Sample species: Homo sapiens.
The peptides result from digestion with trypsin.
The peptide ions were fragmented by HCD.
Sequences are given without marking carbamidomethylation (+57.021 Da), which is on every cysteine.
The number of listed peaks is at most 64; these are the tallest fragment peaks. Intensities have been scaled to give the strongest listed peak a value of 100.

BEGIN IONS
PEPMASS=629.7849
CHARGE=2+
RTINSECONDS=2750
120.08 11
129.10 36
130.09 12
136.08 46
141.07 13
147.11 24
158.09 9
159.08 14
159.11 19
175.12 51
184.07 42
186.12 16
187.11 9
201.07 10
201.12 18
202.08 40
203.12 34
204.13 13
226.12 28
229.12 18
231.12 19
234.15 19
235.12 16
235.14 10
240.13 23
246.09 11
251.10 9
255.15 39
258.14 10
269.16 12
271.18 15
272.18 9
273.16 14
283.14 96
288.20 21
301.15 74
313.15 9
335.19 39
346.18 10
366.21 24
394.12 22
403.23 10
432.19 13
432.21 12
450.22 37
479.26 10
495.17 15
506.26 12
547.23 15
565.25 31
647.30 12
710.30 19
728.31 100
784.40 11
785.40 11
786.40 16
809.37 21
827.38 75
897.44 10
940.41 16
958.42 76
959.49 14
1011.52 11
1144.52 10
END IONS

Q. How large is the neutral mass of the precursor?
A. 1257.555 Da. Working: subtract the proton mass 1.00728 from the m/z, then multiply by 2.

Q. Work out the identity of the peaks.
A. 129.10 y1-H2O; 130.09 y1-NH3; 136.08 imm. Y; 147.11 y1; 159.11 internal SV-CO; 184.07 b2-H2O; 187.11 internal SV; 202.08 b2; 203.12 internal VM-CO; 231.12 internal VM; 234.15 y2; 273.16 a3; 283.14 b3-H2O; 301.15 b3; 335.19 y3; 394.12 internal YDD; 432.21 y4-H2O; 450.22 y4; 495.17 internal YDDT; 547.23 y5-H2O; 565.25 y5; 710.30 y6-H2O; 728.31 y6; 827.38 y7; 940.41 y8-H2O; 958.42 y8; 1144.52 y10

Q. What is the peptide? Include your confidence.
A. [Carbamyl]-ASVMVYDDTSK
Reliability: confident